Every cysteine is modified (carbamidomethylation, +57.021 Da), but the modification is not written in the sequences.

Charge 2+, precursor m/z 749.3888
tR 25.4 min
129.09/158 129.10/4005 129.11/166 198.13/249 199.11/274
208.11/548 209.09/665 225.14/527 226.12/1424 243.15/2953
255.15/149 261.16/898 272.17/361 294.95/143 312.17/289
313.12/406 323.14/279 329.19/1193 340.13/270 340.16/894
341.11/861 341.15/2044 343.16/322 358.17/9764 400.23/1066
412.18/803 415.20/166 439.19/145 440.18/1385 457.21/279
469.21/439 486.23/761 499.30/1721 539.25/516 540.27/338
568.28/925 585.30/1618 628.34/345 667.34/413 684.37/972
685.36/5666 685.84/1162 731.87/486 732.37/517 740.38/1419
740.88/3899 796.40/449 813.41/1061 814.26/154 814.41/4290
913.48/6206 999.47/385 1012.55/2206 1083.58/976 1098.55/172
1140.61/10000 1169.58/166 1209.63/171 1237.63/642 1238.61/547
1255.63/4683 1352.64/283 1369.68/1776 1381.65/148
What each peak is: y12+ = 1140.61 | b3+ = 358.17 | y9+ = 913.48 | y13+ = 1255.63 | y8+ = 814.41 | parent-NH3++ = 740.88 | b2+ = 243.15 | y10+ = 1012.55 | b3-NH3+ = 341.15 | y14+ = 1369.68 | y5+ = 499.30 | b6+ = 585.30 | b2-NH3+ = 226.12 | parent-H2O++ = 740.38 | y3+ = 329.19 | y4+ = 400.23 | b8+ = 813.41 | y11+ = 1083.58 | b7+ = 684.37 | b6-NH3+ = 568.28 | b3-H2O+ = 340.16 | b5+ = 486.23 | y13-H2O+ = 1237.63 | y13-NH3+ = 1238.61 | b2-H2O+ = 225.14 | b5-NH3+ = 469.21 | b7-NH3+ = 667.34 | b10+ = 999.47 | y2+ = 272.17 | y6+ = 628.34 | internal N(+0.98)GAV = 343.16 | y3-NH3+ = 312.17 | y14-NH3+ = 1352.64 | b11+ = 1098.55 | b4+ = 415.20 | b12+ = 1169.58 | Imm-R = 129.11 | y2-NH3+ = 255.15
Best candidate: KNN(+0.98)GAVVEGEVAGPR (prob. 99%)
PTMs: deamidation on N3
Mass error: +3.2 ppm
Bond coverage: 13 of 14
Protein's organism: Homo sapiens
Precursor neutral mass: 1496.763 Da
Stretches of unproven order: P14-R15

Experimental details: The sample comes from Homo sapiens. Protein digestion was performed with trypsin. Fragmentation method: HCD.